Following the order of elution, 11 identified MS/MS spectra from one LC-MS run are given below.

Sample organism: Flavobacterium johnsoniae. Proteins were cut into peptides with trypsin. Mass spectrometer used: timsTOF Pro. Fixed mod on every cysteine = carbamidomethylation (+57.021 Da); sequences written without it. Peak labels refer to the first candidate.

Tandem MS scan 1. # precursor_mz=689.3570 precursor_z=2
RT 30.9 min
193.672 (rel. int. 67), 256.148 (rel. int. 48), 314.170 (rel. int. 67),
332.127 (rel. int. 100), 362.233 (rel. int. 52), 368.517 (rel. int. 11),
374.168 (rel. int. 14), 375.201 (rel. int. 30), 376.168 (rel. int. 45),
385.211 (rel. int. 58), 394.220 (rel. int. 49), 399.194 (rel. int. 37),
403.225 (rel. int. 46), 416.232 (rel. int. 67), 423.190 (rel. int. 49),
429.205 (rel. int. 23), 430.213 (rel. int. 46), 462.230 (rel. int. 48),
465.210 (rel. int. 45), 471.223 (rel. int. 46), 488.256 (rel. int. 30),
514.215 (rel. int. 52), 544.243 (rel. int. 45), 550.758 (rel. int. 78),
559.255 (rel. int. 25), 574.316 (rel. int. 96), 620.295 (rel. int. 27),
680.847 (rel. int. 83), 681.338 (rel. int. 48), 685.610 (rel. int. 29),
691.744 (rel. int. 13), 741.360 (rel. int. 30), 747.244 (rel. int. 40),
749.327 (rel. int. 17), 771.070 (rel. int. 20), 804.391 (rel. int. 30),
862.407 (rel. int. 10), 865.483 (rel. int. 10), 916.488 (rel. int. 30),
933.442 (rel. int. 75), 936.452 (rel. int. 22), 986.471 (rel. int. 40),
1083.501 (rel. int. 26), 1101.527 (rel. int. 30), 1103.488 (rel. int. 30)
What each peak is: y3 +KSK (362.233); y5 +PD (574.316); y8 +NLD (916.488); b3 +FLN (375.201); b4 +S (462.230); b7 +NLD (804.391); y9-NH3 (986.471); y10-NH3 2+ (550.758); b5-NH3 (559.255); precursor-NH3 2+ (680.847); LNSN internal (429.205)
Best hit: FLNSNLDPDKSK, probability 90%
Bond coverage: 4 of 11
Organism: Flavobacterium johnsoniae

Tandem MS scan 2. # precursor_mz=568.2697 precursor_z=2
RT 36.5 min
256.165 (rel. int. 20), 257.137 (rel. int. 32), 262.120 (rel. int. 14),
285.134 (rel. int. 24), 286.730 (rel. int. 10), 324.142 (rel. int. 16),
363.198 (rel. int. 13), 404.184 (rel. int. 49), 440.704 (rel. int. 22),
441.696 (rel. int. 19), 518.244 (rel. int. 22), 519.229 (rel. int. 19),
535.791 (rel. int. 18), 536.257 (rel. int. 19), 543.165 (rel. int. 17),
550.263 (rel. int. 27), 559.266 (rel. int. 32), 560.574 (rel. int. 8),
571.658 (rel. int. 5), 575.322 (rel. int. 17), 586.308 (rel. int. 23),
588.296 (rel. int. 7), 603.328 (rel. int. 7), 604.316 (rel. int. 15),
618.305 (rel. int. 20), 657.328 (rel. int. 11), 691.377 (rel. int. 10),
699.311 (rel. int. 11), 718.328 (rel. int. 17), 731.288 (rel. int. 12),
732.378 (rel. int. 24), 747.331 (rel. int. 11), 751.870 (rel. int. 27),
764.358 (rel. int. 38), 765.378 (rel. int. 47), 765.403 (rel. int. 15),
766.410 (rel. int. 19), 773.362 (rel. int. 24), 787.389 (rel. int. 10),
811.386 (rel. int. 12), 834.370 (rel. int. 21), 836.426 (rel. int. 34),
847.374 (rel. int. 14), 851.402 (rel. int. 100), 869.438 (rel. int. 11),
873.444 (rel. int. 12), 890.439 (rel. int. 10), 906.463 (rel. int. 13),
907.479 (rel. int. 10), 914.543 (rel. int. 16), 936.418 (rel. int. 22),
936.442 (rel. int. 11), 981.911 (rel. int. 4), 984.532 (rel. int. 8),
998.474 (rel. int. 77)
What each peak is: y4 (404.184); y7 +FNV (764.358); y8 +S (851.402); y9 +F (998.474); b2 +HF (285.134); b4 +SF (519.229); b7 +NVD (847.374); y7-NH3 (747.331); y8-NH3 (834.370); a2 (257.137); precursor-H2O 2+ (559.266)
Best hit: HFSFNVDGGR, probability 99%
Bond coverage: 6 of 9

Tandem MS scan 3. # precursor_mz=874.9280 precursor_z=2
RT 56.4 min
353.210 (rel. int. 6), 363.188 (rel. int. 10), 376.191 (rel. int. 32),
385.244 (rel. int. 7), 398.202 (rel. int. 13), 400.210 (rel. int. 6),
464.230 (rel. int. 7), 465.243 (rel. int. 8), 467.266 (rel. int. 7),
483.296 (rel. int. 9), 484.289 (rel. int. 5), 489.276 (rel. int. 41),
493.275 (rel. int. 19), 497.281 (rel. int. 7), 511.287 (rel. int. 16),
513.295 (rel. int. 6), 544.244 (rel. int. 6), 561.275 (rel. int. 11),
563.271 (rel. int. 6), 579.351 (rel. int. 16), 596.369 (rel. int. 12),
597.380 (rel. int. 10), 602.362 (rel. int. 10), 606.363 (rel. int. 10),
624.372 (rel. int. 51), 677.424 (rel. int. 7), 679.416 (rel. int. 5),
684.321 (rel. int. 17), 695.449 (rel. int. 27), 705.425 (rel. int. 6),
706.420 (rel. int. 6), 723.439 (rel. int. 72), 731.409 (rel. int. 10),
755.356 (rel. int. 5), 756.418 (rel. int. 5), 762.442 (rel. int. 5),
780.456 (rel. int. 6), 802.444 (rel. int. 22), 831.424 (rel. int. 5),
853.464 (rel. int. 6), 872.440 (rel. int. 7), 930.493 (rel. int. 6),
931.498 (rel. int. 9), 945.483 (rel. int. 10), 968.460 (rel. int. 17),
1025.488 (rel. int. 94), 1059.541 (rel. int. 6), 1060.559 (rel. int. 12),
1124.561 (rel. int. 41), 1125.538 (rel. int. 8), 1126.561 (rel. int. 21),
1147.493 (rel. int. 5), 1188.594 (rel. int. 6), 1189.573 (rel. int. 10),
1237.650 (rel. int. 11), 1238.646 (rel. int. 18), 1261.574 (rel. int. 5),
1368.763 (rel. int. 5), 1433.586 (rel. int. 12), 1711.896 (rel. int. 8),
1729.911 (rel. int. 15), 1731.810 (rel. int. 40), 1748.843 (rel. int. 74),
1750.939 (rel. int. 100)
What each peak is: y3 +SNR (376.191); y4 +I (489.276); y5 +I (602.362); y6 +E (731.409); y7 +A (802.444); y8 +Q (930.493); y9 +E (1059.541); y10 +E (1188.594); b5 (561.275); b10 (1147.493); b5-NH3 (544.244); precursor (1748.843)
Best hit: IADFNEEQAEIISNR, probability 90%
Bond coverage: 8 of 14
Organism: Flavobacterium johnsoniae

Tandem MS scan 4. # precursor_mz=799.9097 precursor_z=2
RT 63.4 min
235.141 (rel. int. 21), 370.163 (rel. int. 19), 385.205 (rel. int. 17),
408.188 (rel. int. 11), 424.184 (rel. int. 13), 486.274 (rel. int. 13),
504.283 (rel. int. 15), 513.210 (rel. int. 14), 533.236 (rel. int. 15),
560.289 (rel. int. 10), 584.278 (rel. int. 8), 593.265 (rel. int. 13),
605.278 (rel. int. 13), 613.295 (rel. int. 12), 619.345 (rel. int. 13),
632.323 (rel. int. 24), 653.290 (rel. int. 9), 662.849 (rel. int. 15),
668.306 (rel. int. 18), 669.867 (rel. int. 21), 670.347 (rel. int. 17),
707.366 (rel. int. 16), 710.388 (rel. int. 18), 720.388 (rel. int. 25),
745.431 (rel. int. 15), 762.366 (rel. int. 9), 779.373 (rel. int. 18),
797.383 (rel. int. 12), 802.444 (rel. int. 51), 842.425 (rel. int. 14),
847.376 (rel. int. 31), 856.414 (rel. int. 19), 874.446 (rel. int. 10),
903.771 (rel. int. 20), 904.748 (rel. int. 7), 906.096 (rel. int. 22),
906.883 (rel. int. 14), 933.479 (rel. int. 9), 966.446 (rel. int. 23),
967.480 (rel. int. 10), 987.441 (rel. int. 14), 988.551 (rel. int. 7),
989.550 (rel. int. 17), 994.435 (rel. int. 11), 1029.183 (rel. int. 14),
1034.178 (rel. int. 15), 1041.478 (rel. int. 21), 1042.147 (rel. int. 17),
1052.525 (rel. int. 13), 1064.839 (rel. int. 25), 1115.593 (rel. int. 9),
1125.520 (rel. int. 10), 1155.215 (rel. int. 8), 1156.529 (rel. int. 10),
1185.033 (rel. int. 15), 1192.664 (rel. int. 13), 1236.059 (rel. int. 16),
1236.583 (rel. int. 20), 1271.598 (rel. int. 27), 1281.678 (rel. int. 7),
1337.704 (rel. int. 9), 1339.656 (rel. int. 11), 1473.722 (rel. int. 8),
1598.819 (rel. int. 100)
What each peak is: y5 (504.283); y7 +LQ (745.431); y8 +G (802.444); y10 +SV (988.551); b8 (797.383); b10 +GL (967.480); y5-H2O (486.274); b6-H2O (593.265); b8-H2O (779.373); a2 (235.141); precursor (1598.819)
Best hit: YVGSGFSVGLQGSVNK, probability 90%
Bond coverage: 5 of 15

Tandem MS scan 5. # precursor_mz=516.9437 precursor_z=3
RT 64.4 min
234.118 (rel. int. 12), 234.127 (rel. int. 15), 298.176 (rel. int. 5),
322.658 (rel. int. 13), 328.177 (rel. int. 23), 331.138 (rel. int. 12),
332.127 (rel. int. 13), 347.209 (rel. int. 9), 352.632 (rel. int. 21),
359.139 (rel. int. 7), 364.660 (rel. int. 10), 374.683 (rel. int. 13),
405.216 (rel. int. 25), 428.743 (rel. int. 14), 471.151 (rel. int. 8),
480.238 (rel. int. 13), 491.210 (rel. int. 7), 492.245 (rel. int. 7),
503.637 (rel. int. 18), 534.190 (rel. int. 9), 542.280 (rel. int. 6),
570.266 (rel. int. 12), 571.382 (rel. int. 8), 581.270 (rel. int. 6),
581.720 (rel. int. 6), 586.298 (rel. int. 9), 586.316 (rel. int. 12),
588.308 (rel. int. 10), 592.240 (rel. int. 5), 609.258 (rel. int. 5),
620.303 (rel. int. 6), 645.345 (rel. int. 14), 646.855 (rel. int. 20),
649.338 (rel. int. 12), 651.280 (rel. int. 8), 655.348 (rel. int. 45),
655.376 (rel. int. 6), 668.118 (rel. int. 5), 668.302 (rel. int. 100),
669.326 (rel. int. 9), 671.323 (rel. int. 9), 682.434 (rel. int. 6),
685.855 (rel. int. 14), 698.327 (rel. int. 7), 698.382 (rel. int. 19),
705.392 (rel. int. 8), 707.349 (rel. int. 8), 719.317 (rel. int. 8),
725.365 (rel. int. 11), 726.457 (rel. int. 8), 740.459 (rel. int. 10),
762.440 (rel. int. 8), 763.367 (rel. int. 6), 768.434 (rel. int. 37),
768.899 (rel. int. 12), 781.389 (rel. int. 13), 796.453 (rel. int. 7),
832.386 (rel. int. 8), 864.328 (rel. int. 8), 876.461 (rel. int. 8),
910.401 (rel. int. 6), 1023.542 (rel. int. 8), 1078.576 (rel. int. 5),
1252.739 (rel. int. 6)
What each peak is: y3 2+ +EYR (234.118); y4 +N (581.270); y5 +S (668.302); y6 +L (781.389); b5 (655.348); b5 2+ (328.177); b6 +I (768.434); y5-NH3 (651.280); y6-H2O (763.367); y7-H2O (876.461); LYQ internal (405.216)
Best hit: LHLYQILSNEYR, probability 90%
Bond coverage: 5 of 11
Organism: Flavobacterium johnsoniae

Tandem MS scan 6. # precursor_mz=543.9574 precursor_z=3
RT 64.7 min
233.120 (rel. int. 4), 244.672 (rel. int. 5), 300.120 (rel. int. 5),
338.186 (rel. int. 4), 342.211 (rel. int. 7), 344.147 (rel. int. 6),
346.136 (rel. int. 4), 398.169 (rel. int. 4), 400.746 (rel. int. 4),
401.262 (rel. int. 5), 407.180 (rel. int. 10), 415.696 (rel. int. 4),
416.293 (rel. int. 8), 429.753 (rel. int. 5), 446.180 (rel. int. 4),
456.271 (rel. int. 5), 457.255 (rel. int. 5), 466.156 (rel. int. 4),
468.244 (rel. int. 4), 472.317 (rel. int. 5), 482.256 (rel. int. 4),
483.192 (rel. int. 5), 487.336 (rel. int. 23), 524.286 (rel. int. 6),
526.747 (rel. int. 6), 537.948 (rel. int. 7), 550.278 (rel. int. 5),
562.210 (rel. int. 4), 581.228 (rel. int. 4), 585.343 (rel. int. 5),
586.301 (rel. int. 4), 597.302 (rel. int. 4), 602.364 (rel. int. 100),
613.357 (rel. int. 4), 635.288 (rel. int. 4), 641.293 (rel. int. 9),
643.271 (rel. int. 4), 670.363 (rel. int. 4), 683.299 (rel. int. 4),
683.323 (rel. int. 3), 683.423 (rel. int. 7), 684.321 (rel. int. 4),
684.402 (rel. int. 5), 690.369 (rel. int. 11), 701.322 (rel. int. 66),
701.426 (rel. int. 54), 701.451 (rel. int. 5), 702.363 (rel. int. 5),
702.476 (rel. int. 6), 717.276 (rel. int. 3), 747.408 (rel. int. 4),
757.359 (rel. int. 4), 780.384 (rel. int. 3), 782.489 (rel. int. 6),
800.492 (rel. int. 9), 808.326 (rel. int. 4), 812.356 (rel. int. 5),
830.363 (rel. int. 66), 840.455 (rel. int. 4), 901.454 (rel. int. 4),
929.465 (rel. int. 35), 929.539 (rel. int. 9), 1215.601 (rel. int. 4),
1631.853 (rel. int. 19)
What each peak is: y3 +IKR (416.293); y4 +A (487.336); y5 +D (602.364); y6 +V (701.426); y7 +V (800.492); y7 2+ (400.746); y8 +E (929.539); y12 2+ (690.369); b3 +HLS (338.186); b5 +FT (586.301); b6 +D (701.322); b7 +E (830.363); b7 2+ (415.696); y5-NH3 (585.343); y6-H2O (683.423); y6-NH3 (684.402); y6-H2O 2+ (342.211); y7-H2O (782.489); y8-H2O 2+ (456.271); b6-H2O (683.323); b7-H2O (812.356); precursor-H2O 3+ (537.948); DEV internal (344.147)
Best hit: HLSFTDEVVDAIKR, probability 99%
Bond coverage: 9 of 13
Organism: Flavobacterium johnsoniae

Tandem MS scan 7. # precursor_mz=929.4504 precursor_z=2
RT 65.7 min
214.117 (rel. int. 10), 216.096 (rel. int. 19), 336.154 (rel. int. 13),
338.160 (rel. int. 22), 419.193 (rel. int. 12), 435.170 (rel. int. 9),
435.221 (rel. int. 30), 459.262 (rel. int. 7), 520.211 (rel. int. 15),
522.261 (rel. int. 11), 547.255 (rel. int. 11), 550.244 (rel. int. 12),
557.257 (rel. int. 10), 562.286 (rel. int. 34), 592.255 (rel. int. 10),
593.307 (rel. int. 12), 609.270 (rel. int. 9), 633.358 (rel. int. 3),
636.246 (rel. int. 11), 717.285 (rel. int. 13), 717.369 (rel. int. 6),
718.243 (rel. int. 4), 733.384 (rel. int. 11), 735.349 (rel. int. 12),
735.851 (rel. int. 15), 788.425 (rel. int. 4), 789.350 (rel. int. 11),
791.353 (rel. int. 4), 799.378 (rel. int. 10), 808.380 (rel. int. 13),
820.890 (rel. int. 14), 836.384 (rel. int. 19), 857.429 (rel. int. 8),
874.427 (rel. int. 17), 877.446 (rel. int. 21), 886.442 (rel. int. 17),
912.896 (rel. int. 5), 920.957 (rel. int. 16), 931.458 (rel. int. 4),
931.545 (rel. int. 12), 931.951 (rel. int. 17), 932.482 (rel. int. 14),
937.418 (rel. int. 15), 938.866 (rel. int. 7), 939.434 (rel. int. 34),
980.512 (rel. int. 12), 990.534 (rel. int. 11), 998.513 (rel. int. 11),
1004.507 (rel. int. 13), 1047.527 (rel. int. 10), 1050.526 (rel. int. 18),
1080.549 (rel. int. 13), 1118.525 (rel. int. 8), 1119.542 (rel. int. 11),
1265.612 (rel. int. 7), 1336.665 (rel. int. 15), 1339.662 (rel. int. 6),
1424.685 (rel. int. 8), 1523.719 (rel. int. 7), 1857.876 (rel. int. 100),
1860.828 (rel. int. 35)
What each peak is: y5 (592.255); y7 +ML (836.384); y8 +T (937.418); y9 +I (1050.526); y11 +TN (1265.612); y12 +A (1336.665); b3 +STF (336.154); b4 +V (435.221); b5 +S (522.261); b8 +ATN (808.380); b8-NH3 (791.353); b10-H2O (1004.507)
Best hit: STFVSATNITMLNDSEK, probability 99%
Bond coverage: 8 of 16
Organism: Flavobacterium johnsoniae

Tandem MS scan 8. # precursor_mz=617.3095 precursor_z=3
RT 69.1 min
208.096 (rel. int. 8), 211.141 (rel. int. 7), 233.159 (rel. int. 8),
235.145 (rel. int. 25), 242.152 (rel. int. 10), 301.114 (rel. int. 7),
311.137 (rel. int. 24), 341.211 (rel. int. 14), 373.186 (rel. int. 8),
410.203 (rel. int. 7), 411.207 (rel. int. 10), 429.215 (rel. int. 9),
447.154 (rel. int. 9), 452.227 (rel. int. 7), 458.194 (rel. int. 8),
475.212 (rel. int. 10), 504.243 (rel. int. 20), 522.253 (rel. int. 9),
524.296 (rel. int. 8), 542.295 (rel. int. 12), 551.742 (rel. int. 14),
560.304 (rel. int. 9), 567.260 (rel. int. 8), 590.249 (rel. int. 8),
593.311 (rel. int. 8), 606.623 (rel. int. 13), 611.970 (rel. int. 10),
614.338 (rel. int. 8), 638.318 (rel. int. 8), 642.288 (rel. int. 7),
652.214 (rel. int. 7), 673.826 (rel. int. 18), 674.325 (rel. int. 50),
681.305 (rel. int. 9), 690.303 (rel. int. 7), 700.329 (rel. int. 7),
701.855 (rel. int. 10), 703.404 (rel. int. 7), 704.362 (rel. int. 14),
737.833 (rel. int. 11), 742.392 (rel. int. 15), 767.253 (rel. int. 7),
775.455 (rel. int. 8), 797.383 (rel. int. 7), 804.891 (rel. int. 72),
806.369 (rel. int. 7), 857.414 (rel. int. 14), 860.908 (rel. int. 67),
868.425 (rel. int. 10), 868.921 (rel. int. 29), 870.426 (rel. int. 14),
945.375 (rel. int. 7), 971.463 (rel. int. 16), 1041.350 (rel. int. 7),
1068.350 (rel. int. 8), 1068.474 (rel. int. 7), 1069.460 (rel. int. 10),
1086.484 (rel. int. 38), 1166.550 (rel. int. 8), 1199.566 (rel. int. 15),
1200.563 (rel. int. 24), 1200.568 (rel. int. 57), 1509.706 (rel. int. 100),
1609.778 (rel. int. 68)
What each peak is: y5 (742.392); y6 +D (857.414); y6 2+ (429.215); y7 +N (971.463); y8 +D (1086.484); y9 +I (1199.566); y10 2+ +F (673.826); y11 +Y (1509.706); y12 2+ +V (804.891); y13 2+ +Q (868.921); b2 +IQ (242.152); y8-H2O (1068.474); y8-NH3 (1069.460)
Best hit: IQVYFIDNDEYFKR, probability 99%
Bond coverage: 9 of 13

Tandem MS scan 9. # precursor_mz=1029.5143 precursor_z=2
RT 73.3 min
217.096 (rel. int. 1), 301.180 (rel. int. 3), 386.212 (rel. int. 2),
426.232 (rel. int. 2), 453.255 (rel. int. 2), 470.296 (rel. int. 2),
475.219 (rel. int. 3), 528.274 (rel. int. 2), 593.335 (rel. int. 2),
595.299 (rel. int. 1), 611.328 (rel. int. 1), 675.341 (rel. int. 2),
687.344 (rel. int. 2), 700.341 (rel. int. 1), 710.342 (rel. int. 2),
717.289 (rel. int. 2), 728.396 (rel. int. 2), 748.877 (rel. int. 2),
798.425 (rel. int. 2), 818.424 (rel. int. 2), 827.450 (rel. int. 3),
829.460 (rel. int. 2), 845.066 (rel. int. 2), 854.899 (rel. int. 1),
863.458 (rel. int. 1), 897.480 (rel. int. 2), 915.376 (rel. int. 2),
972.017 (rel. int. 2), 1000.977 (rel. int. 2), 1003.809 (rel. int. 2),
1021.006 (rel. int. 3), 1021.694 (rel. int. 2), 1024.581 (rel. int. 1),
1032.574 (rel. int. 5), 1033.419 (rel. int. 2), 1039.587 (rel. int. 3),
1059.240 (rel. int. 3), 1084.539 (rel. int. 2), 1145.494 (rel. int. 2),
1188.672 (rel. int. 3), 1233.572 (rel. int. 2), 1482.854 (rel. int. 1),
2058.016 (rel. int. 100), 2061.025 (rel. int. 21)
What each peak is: y5 (611.328); y18 2+ (972.017); b5 (528.274); b7 +TV (728.396); b8 +V (827.450); precursor-NH3 2+ (1021.006); precursor (2058.016)
Best hit: DKGLNTVVEYGEAAFYGPK, probability 90%
Bond coverage: 5 of 18
Organism: Flavobacterium johnsoniae

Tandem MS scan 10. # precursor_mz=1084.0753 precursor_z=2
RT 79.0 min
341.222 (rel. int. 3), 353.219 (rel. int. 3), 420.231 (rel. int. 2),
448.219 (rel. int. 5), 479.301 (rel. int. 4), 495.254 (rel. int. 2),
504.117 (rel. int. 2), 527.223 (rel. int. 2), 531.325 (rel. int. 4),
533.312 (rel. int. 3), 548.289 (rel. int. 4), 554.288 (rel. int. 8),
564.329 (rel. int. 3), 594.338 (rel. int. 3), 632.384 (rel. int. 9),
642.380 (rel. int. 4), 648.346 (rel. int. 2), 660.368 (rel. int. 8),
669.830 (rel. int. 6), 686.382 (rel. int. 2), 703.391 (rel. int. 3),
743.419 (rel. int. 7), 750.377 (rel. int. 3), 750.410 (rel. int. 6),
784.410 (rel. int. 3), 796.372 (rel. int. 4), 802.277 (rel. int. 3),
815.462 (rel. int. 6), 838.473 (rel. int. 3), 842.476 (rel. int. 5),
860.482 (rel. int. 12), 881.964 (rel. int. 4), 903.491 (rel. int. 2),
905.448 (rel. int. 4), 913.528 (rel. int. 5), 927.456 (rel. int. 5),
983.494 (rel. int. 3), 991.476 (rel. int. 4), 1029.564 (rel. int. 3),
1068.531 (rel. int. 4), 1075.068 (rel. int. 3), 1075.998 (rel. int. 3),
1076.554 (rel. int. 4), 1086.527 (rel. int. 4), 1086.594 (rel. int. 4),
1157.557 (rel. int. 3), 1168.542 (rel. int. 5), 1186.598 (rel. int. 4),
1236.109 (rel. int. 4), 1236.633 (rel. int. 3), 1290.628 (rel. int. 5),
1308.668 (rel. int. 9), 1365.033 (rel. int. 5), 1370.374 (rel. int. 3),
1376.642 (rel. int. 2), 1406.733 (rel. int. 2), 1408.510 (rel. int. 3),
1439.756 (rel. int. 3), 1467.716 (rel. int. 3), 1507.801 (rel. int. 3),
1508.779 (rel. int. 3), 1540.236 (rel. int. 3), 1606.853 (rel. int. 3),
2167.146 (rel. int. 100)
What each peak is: y6 (750.410); y11 (1236.633); y13 +VA (1406.733); y14 +T (1507.801); y15 +V (1606.853); b4 (341.222); b7 +GYV (660.368); b9 +TV (860.482); y4-NH3 (531.325); y12-NH3 (1290.628); y17-NH3 2+ (905.448); b8-H2O (743.419); b9-H2O (842.476); b10-H2O (913.528); b13-NH3 (1186.598); a7 (632.384); precursor-H2O 2+ (1075.068); precursor (2167.146)
Best hit: GIGLGYVTVANSAVDSDIFIR, probability 90%
Bond coverage: 7 of 20
Organism: Flavobacterium johnsoniae

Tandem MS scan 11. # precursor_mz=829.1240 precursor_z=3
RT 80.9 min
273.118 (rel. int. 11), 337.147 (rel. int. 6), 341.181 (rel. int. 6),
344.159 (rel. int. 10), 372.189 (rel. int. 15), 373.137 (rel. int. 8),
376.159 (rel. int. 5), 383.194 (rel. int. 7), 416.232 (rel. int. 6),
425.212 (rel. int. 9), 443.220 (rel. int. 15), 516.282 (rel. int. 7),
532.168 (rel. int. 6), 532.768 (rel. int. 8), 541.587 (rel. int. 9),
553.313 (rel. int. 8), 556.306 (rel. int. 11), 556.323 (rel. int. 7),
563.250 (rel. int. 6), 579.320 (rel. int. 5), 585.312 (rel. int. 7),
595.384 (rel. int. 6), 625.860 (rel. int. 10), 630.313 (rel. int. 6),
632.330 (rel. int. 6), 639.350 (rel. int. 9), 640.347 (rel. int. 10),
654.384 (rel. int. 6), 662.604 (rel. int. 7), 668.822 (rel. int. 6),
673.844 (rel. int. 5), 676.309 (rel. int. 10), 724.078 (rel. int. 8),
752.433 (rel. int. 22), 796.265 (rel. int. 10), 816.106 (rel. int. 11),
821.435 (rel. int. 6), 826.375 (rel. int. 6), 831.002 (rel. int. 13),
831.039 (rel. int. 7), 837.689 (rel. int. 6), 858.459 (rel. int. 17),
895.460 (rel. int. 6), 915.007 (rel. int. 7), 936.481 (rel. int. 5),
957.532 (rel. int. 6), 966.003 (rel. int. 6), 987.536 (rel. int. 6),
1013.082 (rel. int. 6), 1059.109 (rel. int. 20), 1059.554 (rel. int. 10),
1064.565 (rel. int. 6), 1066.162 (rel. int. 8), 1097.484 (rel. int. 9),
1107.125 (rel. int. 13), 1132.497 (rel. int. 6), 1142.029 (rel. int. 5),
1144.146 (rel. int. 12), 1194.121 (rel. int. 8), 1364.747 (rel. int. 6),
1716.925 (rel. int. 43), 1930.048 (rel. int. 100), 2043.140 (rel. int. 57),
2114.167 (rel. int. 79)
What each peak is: y16 2+ (858.459); y17 2+ +L (915.007); y18 +T (1930.048); y19 +I (2043.140); y20 +A (2114.167); y21 2+ +V (1107.125); b3 +SNA (273.118); b4 +V (372.189); b5 +A (443.220); b6 +I (556.306); y5-NH3 (556.323); y19-H2O 2+ (1013.082); b5-H2O (425.212); b7-H2O (639.350); b8-H2O (752.433); GDEA internal (373.137); PIGD internal (383.194)
Best hit: SNAVAITLPIGDEADFKGIVDLVK, probability 90%
Bond coverage: 6 of 23
Organism: Flavobacterium johnsoniae